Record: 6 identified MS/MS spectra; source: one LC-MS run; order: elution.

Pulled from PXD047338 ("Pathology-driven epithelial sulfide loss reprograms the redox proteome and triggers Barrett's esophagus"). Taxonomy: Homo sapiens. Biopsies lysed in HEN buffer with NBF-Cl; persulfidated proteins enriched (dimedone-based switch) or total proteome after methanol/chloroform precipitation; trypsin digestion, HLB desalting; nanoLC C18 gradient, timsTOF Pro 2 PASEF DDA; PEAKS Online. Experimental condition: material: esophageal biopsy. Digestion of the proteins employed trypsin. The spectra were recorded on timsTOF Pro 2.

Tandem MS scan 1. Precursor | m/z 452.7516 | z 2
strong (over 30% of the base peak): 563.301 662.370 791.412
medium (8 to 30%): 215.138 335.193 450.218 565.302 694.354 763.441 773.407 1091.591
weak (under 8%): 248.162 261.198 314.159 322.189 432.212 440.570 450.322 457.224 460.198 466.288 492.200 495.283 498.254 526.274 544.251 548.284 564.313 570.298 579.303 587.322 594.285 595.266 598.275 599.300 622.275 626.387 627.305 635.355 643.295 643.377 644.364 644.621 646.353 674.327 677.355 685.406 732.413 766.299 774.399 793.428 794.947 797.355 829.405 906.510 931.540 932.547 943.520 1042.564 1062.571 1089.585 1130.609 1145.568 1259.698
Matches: {"LEVLDSTK": "firm"}
Peak annotations: 248.16 y2 | 335.19 y3 | 450.22 y4 | 563.30 y5 | 662.37 y6 | 791.41 y7 | 432.21 y4-H2O | 644.36 y6-H2O | 773.41 y7-H2O | 215.14 a2

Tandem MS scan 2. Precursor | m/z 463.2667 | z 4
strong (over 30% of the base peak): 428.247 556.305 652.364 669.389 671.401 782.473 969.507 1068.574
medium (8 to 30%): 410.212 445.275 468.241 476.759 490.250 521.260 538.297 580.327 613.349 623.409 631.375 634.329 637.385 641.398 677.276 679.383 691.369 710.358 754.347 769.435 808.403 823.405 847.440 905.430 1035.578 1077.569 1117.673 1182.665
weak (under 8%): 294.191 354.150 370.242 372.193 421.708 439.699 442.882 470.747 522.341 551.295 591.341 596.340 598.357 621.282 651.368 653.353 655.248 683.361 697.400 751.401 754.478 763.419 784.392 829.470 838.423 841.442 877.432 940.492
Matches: {"KGLEQLLVGGSHLKENK": "good"}
Peak annotations: 631.38 y5 | 969.51 y9 | 1068.57 y10 | 428.25 b4 | 556.31 b5 | 669.39 b6 | 782.47 b7 | 751.40 y6-NH3 | 538.30 b5-H2O | 652.36 b6-NH3 | 641.40 a6 | 754.48 a7

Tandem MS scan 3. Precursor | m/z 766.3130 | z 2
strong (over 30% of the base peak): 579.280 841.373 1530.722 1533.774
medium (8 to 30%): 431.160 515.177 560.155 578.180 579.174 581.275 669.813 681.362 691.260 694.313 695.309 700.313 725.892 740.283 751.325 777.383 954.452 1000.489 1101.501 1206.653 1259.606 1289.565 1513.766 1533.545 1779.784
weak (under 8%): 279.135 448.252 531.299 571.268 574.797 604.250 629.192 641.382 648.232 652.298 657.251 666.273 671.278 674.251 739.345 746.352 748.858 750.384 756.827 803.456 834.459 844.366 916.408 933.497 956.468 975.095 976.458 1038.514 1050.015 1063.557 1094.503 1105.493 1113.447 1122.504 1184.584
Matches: {"(ac)-SGDEM(ox)IFDPTM(ox)SK": "good"}
Peak annotations: 579.28 y5 | 694.31 y6 | 841.37 y7 | 954.45 y8 | 1101.50 y9 | 578.18 b5 | 691.26 b6 | 777.38 y7-CH4SO | 560.16 b5-H2O

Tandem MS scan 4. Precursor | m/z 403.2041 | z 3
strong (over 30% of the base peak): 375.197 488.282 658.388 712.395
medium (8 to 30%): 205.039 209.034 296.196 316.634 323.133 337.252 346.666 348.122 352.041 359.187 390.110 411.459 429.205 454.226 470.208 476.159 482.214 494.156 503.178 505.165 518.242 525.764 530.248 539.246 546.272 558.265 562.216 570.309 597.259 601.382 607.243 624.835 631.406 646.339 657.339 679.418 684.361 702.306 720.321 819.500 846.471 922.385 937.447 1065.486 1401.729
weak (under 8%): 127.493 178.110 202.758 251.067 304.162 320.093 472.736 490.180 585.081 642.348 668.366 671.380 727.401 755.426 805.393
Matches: {"TFEDNLIEAR": "good"}
Peak annotations: 375.20 y3 | 488.28 y4 | 607.24 b5 | 720.32 b6 | 702.31 b6-H2O

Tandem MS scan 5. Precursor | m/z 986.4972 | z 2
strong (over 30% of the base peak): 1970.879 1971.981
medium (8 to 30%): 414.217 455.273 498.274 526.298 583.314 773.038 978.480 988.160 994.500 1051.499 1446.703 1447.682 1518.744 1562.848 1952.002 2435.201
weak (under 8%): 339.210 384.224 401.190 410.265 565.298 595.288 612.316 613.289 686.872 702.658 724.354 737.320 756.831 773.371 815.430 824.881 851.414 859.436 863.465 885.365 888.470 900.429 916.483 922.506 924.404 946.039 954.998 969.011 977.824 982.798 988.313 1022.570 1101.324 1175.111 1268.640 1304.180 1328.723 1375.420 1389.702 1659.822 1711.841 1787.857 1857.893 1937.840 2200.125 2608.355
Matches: {"ALGAAAAGPELAELQEM(ox)WK": "good"}
Peak annotations: 737.32 y5 | 1446.70 y12 | 1659.82 y15 | 1787.86 y17 | 384.22 b5 | 526.30 b7 | 583.31 b8 | 922.51 b11 | 565.30 b8-H2O | 1971.98 prec

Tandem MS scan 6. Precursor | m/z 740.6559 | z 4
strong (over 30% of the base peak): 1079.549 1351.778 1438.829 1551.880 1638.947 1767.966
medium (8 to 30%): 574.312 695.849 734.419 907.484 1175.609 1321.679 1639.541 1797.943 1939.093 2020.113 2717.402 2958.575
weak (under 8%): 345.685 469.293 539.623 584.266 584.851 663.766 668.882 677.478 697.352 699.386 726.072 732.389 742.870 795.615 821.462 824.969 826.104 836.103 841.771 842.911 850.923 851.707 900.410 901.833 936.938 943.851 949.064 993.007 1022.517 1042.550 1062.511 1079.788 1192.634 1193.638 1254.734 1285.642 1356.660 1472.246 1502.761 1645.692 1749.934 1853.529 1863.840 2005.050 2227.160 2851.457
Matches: {"LQELHLSSNGLESLSPEFLRPVPQLR": "good"}
Peak annotations: 1254.73 y10 | 1351.78 y11 | 1438.83 y12 | 1551.88 y13 | 1638.95 y14 | 1767.97 y15 | 826.10 y22^3 | 734.42 b6 | 821.46 b7 | 1022.52 b9 | 1079.55 b10 | 1192.63 b11 | 1321.68 b12 | 1749.93 y15-H2O | 1062.51 b10-NH3 | 1175.61 b11-NH3 | 695.85 b13-H2O^2